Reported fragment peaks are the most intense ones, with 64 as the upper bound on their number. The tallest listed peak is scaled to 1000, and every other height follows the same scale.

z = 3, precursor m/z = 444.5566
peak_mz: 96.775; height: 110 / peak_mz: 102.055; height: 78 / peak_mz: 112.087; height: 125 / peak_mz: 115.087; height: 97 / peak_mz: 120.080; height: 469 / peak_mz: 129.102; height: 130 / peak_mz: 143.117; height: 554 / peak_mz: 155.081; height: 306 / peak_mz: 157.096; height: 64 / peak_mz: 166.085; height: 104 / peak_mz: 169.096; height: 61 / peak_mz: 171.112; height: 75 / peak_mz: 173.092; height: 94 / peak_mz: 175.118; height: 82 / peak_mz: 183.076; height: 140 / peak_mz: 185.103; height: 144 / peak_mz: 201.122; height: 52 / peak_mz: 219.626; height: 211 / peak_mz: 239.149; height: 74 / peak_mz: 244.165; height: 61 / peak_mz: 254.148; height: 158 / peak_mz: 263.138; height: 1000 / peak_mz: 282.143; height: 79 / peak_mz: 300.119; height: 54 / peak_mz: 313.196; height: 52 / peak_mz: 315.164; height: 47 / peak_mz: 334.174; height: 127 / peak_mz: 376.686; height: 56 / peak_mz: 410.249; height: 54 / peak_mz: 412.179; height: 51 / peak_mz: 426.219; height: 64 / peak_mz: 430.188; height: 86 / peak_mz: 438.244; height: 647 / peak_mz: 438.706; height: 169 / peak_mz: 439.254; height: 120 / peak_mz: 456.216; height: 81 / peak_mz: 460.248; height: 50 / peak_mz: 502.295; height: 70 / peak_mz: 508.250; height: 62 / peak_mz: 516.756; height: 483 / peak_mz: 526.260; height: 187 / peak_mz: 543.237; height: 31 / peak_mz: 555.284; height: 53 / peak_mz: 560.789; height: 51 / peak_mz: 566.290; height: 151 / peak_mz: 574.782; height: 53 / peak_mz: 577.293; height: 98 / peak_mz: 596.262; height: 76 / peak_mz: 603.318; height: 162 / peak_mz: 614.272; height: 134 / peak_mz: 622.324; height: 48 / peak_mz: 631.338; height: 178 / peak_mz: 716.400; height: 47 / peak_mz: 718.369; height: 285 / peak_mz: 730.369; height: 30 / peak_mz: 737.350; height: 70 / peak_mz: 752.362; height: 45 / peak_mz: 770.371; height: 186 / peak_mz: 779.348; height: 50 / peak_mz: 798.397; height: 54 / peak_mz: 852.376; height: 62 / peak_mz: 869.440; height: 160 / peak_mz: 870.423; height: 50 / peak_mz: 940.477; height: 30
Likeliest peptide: EAVRPSDDKAPF 99%
Modified residues: none
Molecular formula: C58H90N16O20
Monoisotopic mass: 1330.6517 Da
Mass error: -2.8 ppm
Explained intensity: 63%
What each peak is: a1 (102.055), R-NH3 immonium (112.087), F immonium (120.080), internal AV-CO (143.117), y1 (166.085), internal AP (169.096), internal AV (171.112), a2 (173.092), b2-H2O (183.076), b4-H2O++ (219.626), y2 (263.138), b3-H2O (282.143), internal PSD (300.119), internal DKA (315.164), y3 (334.174), y8-NH3++ (430.188), b4-H2O (438.244), y8++ (438.706), internal RPSD (456.216), y9++ (516.756), b10-H2O++ (526.260), internal PSDDK (543.237), y10++ (566.290), b11-H2O++ (574.782), y5 (577.293), internal PSDDKA (614.272), b6-H2O (622.324), b7-H2O (737.350), y7 (779.348), b8-H2O (852.376)

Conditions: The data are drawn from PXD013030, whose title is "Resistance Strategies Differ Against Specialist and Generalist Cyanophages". Protease used: trypsin. The instrument was Q Exactive, and the fragmentation method was HCD.